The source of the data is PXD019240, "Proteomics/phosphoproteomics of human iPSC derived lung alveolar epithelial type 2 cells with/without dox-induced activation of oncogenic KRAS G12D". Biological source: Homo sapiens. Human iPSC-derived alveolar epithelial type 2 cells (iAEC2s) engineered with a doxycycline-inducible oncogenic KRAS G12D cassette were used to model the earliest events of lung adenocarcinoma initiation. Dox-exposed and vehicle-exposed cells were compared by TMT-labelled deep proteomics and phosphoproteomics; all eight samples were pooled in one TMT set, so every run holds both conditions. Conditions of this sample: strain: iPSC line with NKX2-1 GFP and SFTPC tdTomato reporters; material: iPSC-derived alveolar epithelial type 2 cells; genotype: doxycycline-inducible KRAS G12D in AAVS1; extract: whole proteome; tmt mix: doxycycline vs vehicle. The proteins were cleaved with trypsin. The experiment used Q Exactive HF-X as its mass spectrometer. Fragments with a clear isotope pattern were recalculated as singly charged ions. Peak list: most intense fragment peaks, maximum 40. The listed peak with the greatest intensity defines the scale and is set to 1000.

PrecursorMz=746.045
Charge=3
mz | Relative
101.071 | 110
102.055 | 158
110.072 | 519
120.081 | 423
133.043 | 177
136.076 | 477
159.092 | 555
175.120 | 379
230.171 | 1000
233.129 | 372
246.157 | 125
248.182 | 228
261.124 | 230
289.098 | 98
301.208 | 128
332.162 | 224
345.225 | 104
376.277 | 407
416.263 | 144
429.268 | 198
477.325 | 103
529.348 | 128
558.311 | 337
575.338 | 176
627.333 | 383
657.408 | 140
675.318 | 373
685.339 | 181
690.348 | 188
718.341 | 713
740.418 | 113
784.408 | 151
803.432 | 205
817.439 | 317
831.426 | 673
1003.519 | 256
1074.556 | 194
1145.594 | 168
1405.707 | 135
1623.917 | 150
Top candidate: (tmt)-AQEC(cam)LPYAAWC(cam)QLAVAR
Reliability: very high, 99%
Modifications: a TMT 6/10/11-plex tag on the N-terminus, carbamidomethylation on C4 and carbamidomethylation on C11
Elemental formula: C96[13C]4H155N26[15N]O27S2
Backbone bonds with an ion: 15 of 16
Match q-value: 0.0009
Protein: 40-kDa huntingtin-associated protein (F8A1, P23610)
Location: 59-75
Organism: Homo sapiens
Neutral mass: 2235.113 Da
Stretches of unproven order: P6-Y7
Fragment ions: 230.171 tag ion, 718.341 b4, 831.426 b5, 159.092 imm W, 136.076 imm Y, 175.120 y1, 233.129 int(PY-28), 558.311 b3, 817.439 y7, 1003.519 y8, 261.124 int(PY), 332.162 int(PYA), 803.432 a5, 429.268 b2, 1074.556 y9, 690.348 a4, 133.043 imm C(cam), 1145.594 y10, 102.055 imm E, 416.263 y4, 657.408 y6, 1405.707 y12, 529.348 y5, 301.208 b1, 246.157 y2, 101.071 imm Q, 345.225 y3, 289.098 int(C(cam)Q)